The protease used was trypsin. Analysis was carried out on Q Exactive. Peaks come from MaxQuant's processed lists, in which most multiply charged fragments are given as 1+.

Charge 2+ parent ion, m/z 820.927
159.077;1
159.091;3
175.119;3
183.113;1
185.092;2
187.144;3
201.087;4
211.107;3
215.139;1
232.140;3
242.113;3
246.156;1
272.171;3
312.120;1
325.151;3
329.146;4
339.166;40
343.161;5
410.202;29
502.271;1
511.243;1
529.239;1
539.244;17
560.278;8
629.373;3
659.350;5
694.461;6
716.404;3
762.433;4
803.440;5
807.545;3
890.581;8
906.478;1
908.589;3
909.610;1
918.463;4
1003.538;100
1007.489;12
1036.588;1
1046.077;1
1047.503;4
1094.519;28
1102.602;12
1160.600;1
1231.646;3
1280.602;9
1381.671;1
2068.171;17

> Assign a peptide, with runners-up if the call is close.
[Gln->pyro-Glu]-QVQAEVPGSPIFVMR
ID confidence: 99%

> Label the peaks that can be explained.
175.12 → y1
183.11 → a2
185.09 → internal SP
201.09 → internal AE
211.11 → b2
242.11 → internal PGS
329.15 → internal QAE
339.17 → b3
410.20 → b4
502.27 → y9++
539.24 → b5
762.43 → y6
906.48 → y8
1003.54 → y9
1102.60 → y10
1231.65 → y11

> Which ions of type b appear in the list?
b2, b3, b4 and b5.

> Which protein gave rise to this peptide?
Acetyl-CoA carboxylase 1 (ACACA, Q13085), residues 336 to 350.

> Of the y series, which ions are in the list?
y1, y6, y8, y9, y10 and y11.